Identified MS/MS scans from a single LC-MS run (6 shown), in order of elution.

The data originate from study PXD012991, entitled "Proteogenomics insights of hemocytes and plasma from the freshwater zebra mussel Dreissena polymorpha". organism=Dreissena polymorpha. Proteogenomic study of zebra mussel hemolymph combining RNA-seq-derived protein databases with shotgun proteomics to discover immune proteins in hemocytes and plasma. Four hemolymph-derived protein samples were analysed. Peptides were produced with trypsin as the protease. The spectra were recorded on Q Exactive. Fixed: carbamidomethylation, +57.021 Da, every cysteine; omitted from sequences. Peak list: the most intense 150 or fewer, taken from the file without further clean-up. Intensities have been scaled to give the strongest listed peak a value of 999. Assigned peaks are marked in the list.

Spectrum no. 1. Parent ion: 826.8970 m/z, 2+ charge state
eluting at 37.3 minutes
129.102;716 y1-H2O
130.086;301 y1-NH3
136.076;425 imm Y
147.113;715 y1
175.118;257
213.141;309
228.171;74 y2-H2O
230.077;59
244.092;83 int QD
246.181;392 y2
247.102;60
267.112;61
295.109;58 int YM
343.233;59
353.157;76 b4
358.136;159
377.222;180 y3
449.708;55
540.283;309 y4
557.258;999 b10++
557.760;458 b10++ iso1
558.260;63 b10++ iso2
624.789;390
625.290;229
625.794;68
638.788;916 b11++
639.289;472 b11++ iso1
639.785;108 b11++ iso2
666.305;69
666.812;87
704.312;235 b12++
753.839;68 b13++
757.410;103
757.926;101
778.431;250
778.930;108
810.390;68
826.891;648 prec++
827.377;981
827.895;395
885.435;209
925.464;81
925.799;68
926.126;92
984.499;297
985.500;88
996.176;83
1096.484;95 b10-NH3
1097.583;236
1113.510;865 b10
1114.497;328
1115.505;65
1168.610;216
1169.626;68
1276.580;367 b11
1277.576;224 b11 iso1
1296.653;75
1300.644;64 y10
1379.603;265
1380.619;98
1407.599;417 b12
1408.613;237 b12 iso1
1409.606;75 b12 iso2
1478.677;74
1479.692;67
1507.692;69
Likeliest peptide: ASGHVDRFQDYMVK (confidence 0.90)
Molecular formula: C72H109N21O22S
Error: +1.1 ppm
Backbone bonds with an ion: 5 of 13
From protein: glycine--tRNA ligase (DPMN_058679, A0A9D4C2M6)
Species: Dreissena polymorpha

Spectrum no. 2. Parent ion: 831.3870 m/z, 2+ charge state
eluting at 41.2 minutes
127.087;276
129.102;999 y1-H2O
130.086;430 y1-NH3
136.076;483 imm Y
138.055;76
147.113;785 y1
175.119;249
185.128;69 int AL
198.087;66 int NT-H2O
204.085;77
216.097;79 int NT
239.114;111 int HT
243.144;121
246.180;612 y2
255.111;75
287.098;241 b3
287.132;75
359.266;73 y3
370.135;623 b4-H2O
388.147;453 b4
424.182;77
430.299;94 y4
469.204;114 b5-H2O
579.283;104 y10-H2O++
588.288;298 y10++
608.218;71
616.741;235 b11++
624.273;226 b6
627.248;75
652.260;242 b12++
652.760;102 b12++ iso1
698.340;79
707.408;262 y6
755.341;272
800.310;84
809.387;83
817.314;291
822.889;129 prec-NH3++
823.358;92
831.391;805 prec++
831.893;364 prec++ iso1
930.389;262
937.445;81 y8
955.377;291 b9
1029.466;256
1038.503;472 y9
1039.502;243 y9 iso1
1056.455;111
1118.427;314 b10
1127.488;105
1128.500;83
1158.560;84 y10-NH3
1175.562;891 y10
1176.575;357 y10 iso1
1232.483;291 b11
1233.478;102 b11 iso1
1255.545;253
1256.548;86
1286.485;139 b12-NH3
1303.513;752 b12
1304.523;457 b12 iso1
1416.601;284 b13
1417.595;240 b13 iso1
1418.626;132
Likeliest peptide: DGNTVHTDDYNALVK (confidence 0.90)
Molecular formula: C70H108N20O27
Error: -5.9 ppm
Backbone bonds with an ion: 11 of 14
From protein: RRM domain-containing protein (DPMN_042834, A0A9D4HZ43)
Species: Dreissena polymorpha

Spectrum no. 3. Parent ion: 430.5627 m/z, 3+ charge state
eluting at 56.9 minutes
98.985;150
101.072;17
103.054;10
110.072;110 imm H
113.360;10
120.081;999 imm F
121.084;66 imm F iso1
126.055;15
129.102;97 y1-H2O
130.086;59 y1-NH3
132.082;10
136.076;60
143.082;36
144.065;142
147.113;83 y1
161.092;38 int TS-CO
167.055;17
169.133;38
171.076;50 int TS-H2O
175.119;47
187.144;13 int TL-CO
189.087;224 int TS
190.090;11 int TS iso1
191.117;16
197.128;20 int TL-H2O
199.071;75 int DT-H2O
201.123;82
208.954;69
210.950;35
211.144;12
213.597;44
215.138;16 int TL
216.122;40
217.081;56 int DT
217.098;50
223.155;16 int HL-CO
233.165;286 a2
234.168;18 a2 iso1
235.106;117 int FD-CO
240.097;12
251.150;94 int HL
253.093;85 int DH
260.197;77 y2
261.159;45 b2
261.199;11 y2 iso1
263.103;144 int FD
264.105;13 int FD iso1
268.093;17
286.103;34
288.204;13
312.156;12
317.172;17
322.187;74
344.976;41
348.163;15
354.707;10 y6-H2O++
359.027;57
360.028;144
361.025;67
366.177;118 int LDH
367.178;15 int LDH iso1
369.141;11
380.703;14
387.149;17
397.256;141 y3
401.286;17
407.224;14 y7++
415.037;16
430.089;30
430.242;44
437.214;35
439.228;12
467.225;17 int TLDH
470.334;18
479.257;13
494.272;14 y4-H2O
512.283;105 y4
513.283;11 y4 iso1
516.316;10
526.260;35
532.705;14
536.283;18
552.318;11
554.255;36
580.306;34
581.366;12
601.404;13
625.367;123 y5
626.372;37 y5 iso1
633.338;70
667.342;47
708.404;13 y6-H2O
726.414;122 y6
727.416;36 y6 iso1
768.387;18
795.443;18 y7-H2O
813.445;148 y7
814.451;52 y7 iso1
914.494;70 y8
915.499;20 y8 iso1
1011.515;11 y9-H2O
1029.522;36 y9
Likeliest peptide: LFDTSTLDHLK (confidence 0.99)
Molecular formula: C58H92N14O19
Error: -0.0 ppm
Backbone bonds with an ion: 9 of 10
From protein: Eukaryotic translation initiation factor 3 subunit I (DPMN_105001, A0A9D4HBJ0)
Species: Dreissena polymorpha

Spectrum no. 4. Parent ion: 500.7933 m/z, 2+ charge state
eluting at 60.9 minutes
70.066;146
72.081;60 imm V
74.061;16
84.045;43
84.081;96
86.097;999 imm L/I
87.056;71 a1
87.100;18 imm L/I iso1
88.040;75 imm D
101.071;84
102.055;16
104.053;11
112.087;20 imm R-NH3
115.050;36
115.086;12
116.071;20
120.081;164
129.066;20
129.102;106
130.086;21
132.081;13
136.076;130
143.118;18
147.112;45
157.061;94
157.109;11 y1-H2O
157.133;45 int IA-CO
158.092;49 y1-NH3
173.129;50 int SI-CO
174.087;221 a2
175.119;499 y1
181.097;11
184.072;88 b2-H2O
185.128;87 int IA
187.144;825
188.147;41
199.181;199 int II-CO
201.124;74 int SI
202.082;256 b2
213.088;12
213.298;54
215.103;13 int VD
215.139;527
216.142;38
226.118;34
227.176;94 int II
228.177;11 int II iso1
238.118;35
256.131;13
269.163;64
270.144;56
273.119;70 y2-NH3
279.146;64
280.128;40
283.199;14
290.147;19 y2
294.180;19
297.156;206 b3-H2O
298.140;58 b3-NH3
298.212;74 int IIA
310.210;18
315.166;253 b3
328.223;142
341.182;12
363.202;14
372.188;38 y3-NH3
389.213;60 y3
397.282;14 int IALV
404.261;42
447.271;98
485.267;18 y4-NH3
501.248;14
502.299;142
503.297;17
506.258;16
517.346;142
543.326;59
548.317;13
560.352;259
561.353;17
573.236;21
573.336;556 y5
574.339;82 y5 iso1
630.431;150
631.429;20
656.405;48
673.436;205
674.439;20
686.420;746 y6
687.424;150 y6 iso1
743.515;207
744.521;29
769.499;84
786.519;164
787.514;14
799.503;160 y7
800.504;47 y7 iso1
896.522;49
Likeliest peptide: NSIIALVDR (confidence 0.99)
Molecular formula: C43H77N13O14
Error: +0.8 ppm
Backbone bonds with an ion: 6 of 8

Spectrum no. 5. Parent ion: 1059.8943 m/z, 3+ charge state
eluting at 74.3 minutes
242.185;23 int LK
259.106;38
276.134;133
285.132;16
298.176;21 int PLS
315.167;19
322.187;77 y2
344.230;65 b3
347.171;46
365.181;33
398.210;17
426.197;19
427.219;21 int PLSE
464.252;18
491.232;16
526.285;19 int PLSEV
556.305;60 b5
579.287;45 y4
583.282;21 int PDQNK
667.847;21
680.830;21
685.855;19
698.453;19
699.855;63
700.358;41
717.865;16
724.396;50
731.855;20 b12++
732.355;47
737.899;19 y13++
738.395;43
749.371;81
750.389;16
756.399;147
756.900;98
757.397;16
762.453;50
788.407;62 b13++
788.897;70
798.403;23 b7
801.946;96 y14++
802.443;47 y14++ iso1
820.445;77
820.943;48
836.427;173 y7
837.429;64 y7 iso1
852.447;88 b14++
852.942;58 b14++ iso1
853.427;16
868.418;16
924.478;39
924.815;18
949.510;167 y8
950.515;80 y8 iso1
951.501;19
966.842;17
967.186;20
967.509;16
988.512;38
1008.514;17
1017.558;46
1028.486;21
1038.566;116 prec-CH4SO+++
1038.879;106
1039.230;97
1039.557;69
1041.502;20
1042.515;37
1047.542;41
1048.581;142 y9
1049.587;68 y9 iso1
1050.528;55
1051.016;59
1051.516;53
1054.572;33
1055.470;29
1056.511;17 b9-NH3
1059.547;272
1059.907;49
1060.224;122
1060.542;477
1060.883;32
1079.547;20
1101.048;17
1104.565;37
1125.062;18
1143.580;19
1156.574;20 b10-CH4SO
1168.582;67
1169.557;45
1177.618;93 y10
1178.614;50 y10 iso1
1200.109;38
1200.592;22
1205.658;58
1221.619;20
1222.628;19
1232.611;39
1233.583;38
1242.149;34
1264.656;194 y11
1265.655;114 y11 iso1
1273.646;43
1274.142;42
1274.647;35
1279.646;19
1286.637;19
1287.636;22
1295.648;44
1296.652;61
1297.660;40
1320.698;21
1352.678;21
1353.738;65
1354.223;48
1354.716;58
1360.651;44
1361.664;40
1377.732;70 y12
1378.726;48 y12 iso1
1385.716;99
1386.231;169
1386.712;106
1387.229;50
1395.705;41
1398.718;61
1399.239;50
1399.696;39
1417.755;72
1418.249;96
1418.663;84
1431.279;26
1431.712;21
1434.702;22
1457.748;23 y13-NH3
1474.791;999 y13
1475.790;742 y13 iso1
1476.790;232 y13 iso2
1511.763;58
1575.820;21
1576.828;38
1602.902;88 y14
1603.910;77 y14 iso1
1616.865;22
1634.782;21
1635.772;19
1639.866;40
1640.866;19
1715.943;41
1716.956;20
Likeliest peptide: SKKPDQNKM[Oxidation]M[Oxidation]ELLKPLSEVISGIQEFR (confidence 0.99)
Molecular formula: C138H233N37O44S2
Error: +1.2 ppm
Backbone bonds with an ion: 14 of 26
From protein: CAP N-terminal domain-containing protein (DPMN_070863, A0A9D3Z251)
Species: Dreissena polymorpha

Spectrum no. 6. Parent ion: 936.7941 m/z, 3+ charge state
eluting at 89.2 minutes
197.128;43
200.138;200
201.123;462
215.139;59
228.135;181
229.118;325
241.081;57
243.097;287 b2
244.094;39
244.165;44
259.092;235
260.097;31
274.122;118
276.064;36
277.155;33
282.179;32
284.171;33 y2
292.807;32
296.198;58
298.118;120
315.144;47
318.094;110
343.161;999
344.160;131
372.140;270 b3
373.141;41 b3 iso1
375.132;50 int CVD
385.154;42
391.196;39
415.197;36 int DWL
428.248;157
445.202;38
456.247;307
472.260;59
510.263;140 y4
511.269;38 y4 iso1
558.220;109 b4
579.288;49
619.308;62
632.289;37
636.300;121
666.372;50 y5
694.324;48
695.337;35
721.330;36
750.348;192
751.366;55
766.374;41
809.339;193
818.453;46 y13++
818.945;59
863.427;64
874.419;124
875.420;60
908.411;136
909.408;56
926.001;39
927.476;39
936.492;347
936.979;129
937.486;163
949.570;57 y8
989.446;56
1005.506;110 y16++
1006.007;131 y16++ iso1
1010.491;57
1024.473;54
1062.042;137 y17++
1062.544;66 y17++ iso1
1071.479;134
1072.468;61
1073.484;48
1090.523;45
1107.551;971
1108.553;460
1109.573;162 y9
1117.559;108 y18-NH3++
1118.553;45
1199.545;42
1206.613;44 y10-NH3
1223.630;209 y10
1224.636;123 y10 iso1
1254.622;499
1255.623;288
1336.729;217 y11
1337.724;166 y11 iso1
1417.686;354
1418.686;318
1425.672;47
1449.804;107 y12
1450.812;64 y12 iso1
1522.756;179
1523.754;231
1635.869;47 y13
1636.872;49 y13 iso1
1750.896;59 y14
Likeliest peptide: [Acetyl]-AEEWQLCVDWLLNCGILRPEHK (confidence 0.99)
Molecular formula: C125H190N34O36S2
Error: +2.9 ppm
Backbone bonds with an ion: 15 of 21
From protein: Calponin-homology (CH) domain-containing protein (DPMN_146774, A0A9D4J2P1)
Species: Dreissena polymorpha